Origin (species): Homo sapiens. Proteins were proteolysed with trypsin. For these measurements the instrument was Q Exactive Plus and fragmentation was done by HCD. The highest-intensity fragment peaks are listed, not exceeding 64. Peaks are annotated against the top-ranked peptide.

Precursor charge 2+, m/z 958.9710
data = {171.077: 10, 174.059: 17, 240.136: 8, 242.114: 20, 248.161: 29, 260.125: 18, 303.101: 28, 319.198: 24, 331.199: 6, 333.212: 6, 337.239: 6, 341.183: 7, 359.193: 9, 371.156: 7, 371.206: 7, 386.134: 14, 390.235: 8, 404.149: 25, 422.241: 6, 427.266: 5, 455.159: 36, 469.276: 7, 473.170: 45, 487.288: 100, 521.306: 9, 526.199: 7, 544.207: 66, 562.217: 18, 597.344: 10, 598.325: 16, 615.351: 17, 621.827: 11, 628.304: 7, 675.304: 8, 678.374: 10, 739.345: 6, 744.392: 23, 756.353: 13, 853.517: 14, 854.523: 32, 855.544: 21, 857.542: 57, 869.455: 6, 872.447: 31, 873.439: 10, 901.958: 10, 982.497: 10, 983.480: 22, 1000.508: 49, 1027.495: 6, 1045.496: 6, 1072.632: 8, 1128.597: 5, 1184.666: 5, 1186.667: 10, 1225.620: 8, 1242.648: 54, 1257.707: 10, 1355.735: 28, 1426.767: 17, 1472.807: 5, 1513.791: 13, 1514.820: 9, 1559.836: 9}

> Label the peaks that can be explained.
248.161: y2
319.198: y3
390.235: y4
487.288: y5
615.351: y6
744.392: y7
872.447: y8
1000.508: y9
1242.648: y10
621.827: y10++
1355.735: y11
678.374: y11++
1426.767: y12
1513.791: y13
174.059: b1
303.101: b2
404.149: b3
562.217: b5
675.304: b6
1045.496: b8
469.276: y5-H2O
598.325: y6-NH3
982.497: y9-H2O
983.480: y9-NH3
1225.620: y10-NH3
386.134: b3-H2O
473.170: b4-H2O
544.207: b5-H2O
1027.495: b8-H2O
240.136: int PAA
341.183: int PAAT
371.206: int K[+114.0429]Q
427.266: int ALK[+114.0429]
628.304: int K[+114.0429]QQE

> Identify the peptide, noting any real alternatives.
[+42.0106]-METSALK[+114.0429]QQEQPAATK
Confidence in the match: near certain
Runners-up: none
Probably mixed in: TSAVSSQANSQPPVQVSVK [z=2] - b3 260.125, y3 333.212, b4 359.193, y8 853.517